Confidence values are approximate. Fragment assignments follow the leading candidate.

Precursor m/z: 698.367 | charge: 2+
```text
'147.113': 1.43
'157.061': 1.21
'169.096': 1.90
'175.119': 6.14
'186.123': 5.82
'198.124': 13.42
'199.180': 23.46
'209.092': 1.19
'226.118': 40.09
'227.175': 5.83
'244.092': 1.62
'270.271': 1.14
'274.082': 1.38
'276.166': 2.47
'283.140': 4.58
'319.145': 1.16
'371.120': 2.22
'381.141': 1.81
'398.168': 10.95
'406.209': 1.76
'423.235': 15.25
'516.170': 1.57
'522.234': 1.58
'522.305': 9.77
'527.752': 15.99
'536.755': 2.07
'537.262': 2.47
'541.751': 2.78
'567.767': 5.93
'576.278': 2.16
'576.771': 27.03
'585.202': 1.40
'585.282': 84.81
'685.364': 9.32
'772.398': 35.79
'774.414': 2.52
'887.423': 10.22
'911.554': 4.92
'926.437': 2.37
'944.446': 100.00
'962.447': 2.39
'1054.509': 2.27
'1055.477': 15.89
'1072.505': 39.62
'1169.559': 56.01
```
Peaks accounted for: y(1) +R 175.12, y(2) +T 276.17, y(3) +F 423.24, y(4) +V 522.31, y(5) +Y 685.36, y(6) +S 772.40, y(7) +D 887.42, y(8) +G 944.45, y(9) +Q 1072.51, y(9)++ 536.76, y(10) +P 1169.56, y(10)++ 585.28, b(2) +LI 227.18, y(3)-NH3 406.21, y(8)-H2O 926.44, y(9)-NH3 1055.48, y(9)-H2O++ 527.75, y(10)-H2O++ 576.28, y(10)-NH3++ 576.77, a(2) 199.18, int PQ-CO 198.12, int PQ 226.12, int PQG 283.14, int PQGD 398.17
Possible peptides: {"LIPQGDSYVFTR": "very high, 99%"}
PTMs: none | Formula: C64H98N16O19 | Calculated monoisotopic mass: 1394.7194 Da | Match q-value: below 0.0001 | Source protein: Uncharacterized protein (B9G79_14230, A0A1Z3NB03) | Position in protein: 149-160 | Precursor neutral mass: 1394.719 Da

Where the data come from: Proteins were subjected to digestion with trypsin. The data were collected using HCD fragmentation.